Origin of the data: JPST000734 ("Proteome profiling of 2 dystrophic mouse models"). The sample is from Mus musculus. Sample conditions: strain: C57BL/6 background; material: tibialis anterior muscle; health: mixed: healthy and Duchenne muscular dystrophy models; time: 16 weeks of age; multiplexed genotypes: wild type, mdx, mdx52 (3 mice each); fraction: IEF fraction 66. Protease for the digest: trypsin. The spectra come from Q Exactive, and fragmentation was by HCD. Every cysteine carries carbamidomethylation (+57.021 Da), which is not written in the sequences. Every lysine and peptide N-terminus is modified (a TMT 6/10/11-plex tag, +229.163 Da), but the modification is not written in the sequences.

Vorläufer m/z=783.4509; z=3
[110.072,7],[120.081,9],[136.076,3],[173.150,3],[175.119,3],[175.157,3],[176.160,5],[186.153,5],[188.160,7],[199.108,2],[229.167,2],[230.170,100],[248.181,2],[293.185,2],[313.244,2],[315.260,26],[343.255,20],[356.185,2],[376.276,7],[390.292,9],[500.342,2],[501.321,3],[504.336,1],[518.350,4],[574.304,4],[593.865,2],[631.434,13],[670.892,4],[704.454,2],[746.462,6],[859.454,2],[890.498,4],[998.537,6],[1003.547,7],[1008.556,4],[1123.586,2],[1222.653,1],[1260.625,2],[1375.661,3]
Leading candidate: unknown
Observed mass: 2347.331 Da